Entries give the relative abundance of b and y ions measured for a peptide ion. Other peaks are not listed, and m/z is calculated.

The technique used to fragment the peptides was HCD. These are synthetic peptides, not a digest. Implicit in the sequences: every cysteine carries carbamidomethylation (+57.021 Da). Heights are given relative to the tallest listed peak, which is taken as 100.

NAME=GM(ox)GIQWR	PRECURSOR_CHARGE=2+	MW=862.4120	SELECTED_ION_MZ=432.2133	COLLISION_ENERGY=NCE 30
175.119 [13.0] <y1>
205.064 [17.2] <b2>
262.086 [9.0] <b3>
361.198 [12.1] <y2>
375.170 [0.5] <b4>
403.703 [2.0] <y6++>
489.257 [32.5] <y3>
602.341 [9.5] <y4>
659.362 [100.0] <y5>

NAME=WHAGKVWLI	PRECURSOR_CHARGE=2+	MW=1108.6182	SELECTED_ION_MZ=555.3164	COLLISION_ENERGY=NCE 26
132.102 [30.1] <y1>
245.186 [28.2] <y2>
324.146 [88.9] <b2>
395.183 [19.2] <b3>
462.277 [100.0] <y8++>
489.769 [79.4] <b8++>
715.450 [24.0] <y6>
786.487 [90.4] <y7>
865.447 [25.8] <b7>
978.531 [27.1] <b8>

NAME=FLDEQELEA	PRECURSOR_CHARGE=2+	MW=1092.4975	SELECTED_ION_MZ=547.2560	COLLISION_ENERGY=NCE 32
219.098 [24.4] <y2>
261.160 [28.0] <b2>
376.187 [26.1] <b3>
505.229 [29.9] <b4>
633.288 [32.4] <b5>
762.330 [100.0] <b6>

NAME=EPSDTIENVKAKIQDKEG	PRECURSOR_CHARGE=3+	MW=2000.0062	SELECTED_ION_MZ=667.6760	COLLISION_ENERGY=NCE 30
205.082 [6.6] <y2>
227.103 [4.1] <b2>
314.135 [5.4] <b3>
333.177 [24.8] <y3>
345.177 [3.3] <y6++>
409.224 [6.8] <y7++>
444.743 [8.7] <y8++>
448.204 [15.5] <y4>
508.790 [19.7] <y9++>
558.325 [10.8] <y10++>
576.262 [15.3] <y5>
615.346 [31.2] <y11++>
679.867 [100.0] <y12++>
689.346 [17.4] <y6>
713.383 [2.9] <b13++>
736.409 [74.9] <y13++>
777.412 [12.7] <b14++>
786.933 [72.1] <y14++>
817.441 [15.1] <y7>
844.447 [28.4] <y15++>
887.963 [65.1] <y16++>
888.479 [66.3] <y8>
936.489 [3.0] <y17++>
1016.573 [12.1] <y9>

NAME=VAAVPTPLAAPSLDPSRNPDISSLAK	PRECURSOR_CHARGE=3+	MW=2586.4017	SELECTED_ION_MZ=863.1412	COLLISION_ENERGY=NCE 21
147.113 [0.4] <y1>
171.113 [6.0] <b2>
242.150 [37.1] <b3>
341.218 [29.1] <b4>
438.271 [0.7] <b5>
539.319 [1.2] <b6>
618.382 [0.8] <y6>
642.849 [2.5] <y12++>
848.947 [3.5] <y16++>
884.465 [2.9] <y17++>
919.984 [2.6] <y18++>
976.526 [0.7] <y19++>
1025.052 [12.5] <y20++>
1075.576 [2.5] <y21++>
1124.103 [100.0] <y22++>
1173.637 [1.2] <y23++>
1209.155 [1.9] <y24++>
1284.691 [1.7] <y12>

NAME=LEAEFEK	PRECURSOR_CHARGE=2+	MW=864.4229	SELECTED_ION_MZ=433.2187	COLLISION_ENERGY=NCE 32
147.113 [24.0] <y1>
243.134 [37.3] <b2>
276.155 [30.0] <y2>
312.155 [0.4] <y5++>
314.171 [2.3] <b3>
423.224 [55.4] <y3>
443.214 [0.6] <b4>
552.266 [14.8] <y4>
623.304 [100.0] <y5>
752.346 [56.3] <y6>

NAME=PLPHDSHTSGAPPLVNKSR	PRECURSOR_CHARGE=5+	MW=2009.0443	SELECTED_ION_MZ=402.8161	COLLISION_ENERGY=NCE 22
175.119 [3.5] <y1>
195.627 [2.1] <y3++>
211.144 [45.3] <b2>
223.132 [1.1] <b4++>
252.648 [10.5] <y4++>
262.151 [8.6] <y2>
280.645 [1.2] <b5++>
295.812 [6.7] <b8+++>
302.182 [7.9] <y5++>
304.187 [19.8] <y8+++>
308.197 [2.7] <b3>
324.823 [4.1] <b9+++>
327.866 [2.3] <y9+++>
343.830 [8.8] <b10+++>
358.724 [2.7] <y6++>
367.509 [28.7] <b11+++>
375.884 [6.5] <y11+++>
390.246 [11.8] <y3>
392.690 [6.4] <b7++>
399.860 [15.6] <b12+++>
407.251 [32.3] <y7++>
443.214 [6.5] <b8++>
455.777 [100.0] <y8++>
486.730 [2.1] <b9++>
491.296 [7.3] <y9++>
504.289 [44.8] <y4>
515.241 [8.2] <b10++>
519.806 [11.4] <y10++>
550.760 [55.4] <b11++>
560.283 [5.3] <b5>
563.322 [11.6] <y11++>
568.292 [5.5] <y16+++>
599.286 [10.9] <b12++>
603.357 [16.7] <y5>
647.812 [1.7] <b13++>
704.354 [4.4] <b14++>
716.441 [2.9] <y6>
813.494 [7.3] <y7>
910.547 [3.3] <y8>

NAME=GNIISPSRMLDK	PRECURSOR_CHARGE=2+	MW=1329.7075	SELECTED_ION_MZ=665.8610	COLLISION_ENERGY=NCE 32
147.113 [12.8] <y1>
172.072 [71.3] <b2>
262.140 [12.1] <y2>
285.156 [86.6] <b3>
375.224 [2.6] <y3>
398.240 [8.3] <b4>
423.729 [10.1] <y7++>
467.245 [16.1] <y8++>
485.272 [4.5] <b5>
506.264 [2.1] <y4>
523.787 [16.6] <y9++>
580.329 [9.8] <y10++>
637.350 [2.7] <y11++>
662.365 [1.0] <y5>
749.397 [2.3] <y6>
825.458 [1.9] <b8>
846.450 [57.0] <y7>
933.482 [100.0] <y8>
956.498 [2.2] <b9>
1046.566 [48.5] <y9>
1069.582 [6.2] <b10>
1159.650 [3.6] <y10>
1184.609 [10.5] <b11>

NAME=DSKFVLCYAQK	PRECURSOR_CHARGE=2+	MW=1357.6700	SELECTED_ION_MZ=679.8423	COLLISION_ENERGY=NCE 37
147.113 [58.8] <y1>
203.066 [13.4] <b2>
275.171 [58.2] <y2>
331.161 [31.9] <b3>
345.695 [2.1] <b6++>
346.208 [93.5] <y3>
425.710 [2.7] <b7++>
478.230 [95.1] <b4>
509.272 [81.9] <y4>
577.298 [23.9] <b5>
578.813 [8.2] <y9++>
622.329 [1.5] <y10++>
669.302 [98.0] <y5>
690.382 [17.0] <b6>
782.387 [100.0] <y6>
850.413 [10.3] <b7>
881.455 [80.6] <y7>
1013.476 [4.1] <b8>
1028.523 [69.3] <y8>
1084.513 [2.7] <b9>
1156.618 [3.8] <y9>

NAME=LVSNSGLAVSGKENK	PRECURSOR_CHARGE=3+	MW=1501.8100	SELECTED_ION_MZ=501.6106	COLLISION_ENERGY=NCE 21
147.113 [0.2] <y1>
213.160 [17.1] <b2>
261.156 [0.8] <y2>
300.192 [0.9] <b3>
331.677 [0.3] <y6++>
381.211 [0.4] <y7++>
414.235 [0.2] <b4>
416.730 [0.4] <y8++>
501.267 [11.1] <b5>
501.783 [5.8] <y10++>
545.299 [2.1] <y11++>
558.288 [0.2] <b6>
575.315 [0.5] <y5>
602.320 [3.9] <y12++>
621.838 [0.3] <b13++>
645.836 [100.0] <y13++>
662.347 [1.6] <y6>
695.370 [9.2] <y14++>
742.409 [0.2] <b8>
761.415 [0.7] <y7>
832.452 [0.7] <y8>
945.536 [0.1] <y9>